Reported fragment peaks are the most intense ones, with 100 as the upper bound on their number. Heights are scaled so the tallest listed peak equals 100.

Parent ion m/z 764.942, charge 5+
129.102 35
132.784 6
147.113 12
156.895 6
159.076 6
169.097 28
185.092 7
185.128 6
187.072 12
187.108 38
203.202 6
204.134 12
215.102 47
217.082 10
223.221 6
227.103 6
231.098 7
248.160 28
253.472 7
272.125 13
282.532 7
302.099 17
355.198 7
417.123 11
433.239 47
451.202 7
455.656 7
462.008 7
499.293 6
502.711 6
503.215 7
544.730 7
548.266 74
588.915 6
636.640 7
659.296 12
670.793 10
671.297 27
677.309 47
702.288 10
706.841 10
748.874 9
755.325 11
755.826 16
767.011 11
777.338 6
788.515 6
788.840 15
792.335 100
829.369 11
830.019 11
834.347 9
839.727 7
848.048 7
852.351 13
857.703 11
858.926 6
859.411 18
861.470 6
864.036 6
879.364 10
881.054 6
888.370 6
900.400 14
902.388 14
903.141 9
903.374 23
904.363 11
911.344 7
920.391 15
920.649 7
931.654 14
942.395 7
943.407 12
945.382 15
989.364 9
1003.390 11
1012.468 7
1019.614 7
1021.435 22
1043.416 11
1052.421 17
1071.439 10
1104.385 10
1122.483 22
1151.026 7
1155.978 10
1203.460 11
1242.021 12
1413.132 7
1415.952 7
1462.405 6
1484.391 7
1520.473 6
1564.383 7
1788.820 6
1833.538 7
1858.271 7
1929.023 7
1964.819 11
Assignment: VDGEDEEGKEDGREEGKEDPEKGALTTQDEN[Deamidated]GQTK
P(correct): 0.90
Elemental formula: C152H242N44O71; Calculated monoisotopic mass: 3819.6679 Da; Bonds covered: 13 of 34; Protein: A-kinase anchor protein 8-like (AKAP8L, Q9ULX6); Organism: Homo sapiens; Stretches of unproven order: V1-D2, E4-D11, G12-D19, P20-L25, G32-Q33
Identified fragments: y1 = 147.113, y2 = 248.160, y4 = 433.239, y5 = 548.266, y6 = 677.309, y7 = 792.335, y8 = 920.391, y9 = 1021.435, y10 = 1122.483, y16²⁺ = 859.411, b2 = 215.102, b3 = 272.125, b11 = 1203.460, b19²⁺ = 1052.421, b25³⁺ = 900.400, y1-H2O = 129.102, y6-H2O = 659.296, y8-H2O = 902.388, y8-NH3 = 903.374, y9-NH3²⁺ = 502.711, b19-H2O²⁺ = 1043.416, a2 = 187.108, internal GE-CO = 159.076, internal AL = 185.128, internal GE = 187.072, internal PE = 227.103, internal DGE = 302.099, internal PEK = 355.198, internal DGED = 417.123, y9-NH3²⁺ M+1 = 503.215

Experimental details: The origin of the sample is Homo sapiens. Experimental condition: clinical group: histologically normal; time: adult; material: testis; extract: basic reversed-phase peptide fractionation; method: basic reversed-phase fractionation, LTQ Orbitrap Elite; fraction: 08. Protease: trypsin. Tandem mass spectra were obtained by HCD.